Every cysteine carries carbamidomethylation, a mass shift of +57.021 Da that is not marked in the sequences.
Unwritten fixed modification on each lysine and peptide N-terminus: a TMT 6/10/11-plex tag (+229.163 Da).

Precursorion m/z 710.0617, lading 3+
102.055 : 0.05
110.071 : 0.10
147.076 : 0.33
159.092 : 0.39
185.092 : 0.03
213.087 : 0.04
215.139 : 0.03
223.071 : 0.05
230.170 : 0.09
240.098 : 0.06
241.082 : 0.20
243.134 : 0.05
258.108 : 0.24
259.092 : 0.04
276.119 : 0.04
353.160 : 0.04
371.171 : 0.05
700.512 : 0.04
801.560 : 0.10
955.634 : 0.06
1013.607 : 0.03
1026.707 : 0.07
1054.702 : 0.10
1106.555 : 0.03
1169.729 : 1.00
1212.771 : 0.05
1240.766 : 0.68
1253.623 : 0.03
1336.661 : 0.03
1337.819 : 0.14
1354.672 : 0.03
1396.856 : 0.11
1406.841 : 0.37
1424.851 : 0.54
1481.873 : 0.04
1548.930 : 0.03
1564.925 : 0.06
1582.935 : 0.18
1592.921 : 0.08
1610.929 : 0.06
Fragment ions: 147.08 (y1); 276.12 (y2); 700.51 (b2); 801.56 (b3); 955.63 (b5); 1054.70 (b6); 1169.73 (b7); 1240.77 (b8); 1337.82 (b9); 1424.85 (b10); 1610.93 (b11); 258.11 (y2-H2O); 259.09 (y2-NH3); 1406.84 (b10-H2O); 1592.92 (b11-H2O); 1026.71 (a6); 1212.77 (a8); 1396.86 (a10); 1582.94 (a11); 185.09 (int. PS); 215.14 (int. LE-CO); 243.13 (int. LE); 353.16 (int. PSW-H2O); 371.17 (int. PSW); 102.06 (imm E); 159.09 (imm W); 230.17 (cleaved tag)
Candidate peptides:
1) LKTPGVDAPSWLEEQ (confidence 0.99)
Modifications: only the fixed ones; Chemical formula: C91[13C]8H156N20[15N]2O29; Calculated monoisotopic mass: 2127.1618 Da; Precursor mass error: +0.7 ppm; Intensity explained: 87%; Protein: Arfaptin-1 (ARFIP1, P53367); Position in protein: 359-373; Organism: Homo sapiens; Precursor neutral mass: 2127.163 Da; Order taken from the database: L1-K2, P4-G5, L12-E13

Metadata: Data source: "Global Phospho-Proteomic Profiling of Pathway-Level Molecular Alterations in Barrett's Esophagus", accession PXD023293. The sample comes from Homo sapiens. Sample details: material: esophageal biopsy; multiplexed: Barrett's esophagus, paired adjacent normal and non-Barrett's control biopsies. The digest was prepared with trypsin. Instrument of acquisition: Q Exactive HF-X. Peaks come from MaxQuant's processed lists, in which most multiply charged fragments are given as 1+.